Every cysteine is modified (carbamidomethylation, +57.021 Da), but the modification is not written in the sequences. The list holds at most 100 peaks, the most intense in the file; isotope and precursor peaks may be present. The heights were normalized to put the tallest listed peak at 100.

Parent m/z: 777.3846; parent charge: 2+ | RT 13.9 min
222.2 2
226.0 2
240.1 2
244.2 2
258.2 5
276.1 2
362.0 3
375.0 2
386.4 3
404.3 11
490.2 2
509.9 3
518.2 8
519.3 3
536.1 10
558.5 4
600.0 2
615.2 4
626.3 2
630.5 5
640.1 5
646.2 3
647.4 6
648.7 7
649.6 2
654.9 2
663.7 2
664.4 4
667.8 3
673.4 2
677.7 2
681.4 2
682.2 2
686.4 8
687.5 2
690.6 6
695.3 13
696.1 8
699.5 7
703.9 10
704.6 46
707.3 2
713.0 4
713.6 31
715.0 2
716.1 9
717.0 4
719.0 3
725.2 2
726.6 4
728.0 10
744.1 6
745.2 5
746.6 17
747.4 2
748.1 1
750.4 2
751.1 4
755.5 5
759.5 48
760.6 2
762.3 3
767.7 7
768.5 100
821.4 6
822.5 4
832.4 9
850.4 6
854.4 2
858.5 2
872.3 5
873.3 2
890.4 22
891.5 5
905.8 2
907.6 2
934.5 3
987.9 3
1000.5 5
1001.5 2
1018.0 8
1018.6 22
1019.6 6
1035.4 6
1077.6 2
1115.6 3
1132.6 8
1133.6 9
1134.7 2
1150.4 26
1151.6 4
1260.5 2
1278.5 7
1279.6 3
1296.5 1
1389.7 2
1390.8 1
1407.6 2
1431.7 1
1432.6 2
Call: VGTYDKWGQDKEK (confidence 0.99)
Modified residues: none; Elemental formula: C69H104N18O23; Theoretical neutral mass: 1552.7522 Da; Error: +1.6 ppm; Bonds covered: 10 of 12; Protein match: Chaperone protein HtpG (htpG, A0A1F2PP15); Location: 393-405; Protein's organism: Acetobacterium wieringae; Neutral mass: 1552.755 Da
Peak annotations: y2 at 276.1 | y3 at 404.3 | y7 at 890.4 | y8 at 1018.6 | y9 at 1133.6 | y12²⁺ at 728.0 | b5 at 536.1 | b6 at 664.4 | b7 at 850.4 | b8 at 907.6 | b9 at 1035.4 | b10 at 1150.4 | b12 at 1407.6 | y6-H2O at 686.4 | y8-H2O at 1000.5 | y9-H2O at 1115.6 | b3-H2O at 240.1 | b5-H2O at 518.2 | b6-H2O at 646.2 | b7-H2O at 832.4 | b10-H2O at 1132.6 | b12-H2O at 1389.7 | b12-H2O²⁺ at 695.3 | y6 or b12²⁺ at 704.6 | p-H2O²⁺ at 768.5 | y6-H2O iso1 at 687.5 | y7 iso1 at 891.5 | y8 iso1 at 1019.6 | y9 iso1 at 1134.7 | b10 iso1 at 1151.6 | b12-H2O iso1 at 1390.8

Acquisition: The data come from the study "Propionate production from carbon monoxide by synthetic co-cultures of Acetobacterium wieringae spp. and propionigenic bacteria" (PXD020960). The study's record names Acetobacterium wieringae and Anaerotignum neopropionicum DSM 3847. The digestion used trypsin. Which instrument and fragmentation? LTQ Orbitrap and CID. MS2 resolution: low (0.5 m/z tolerance).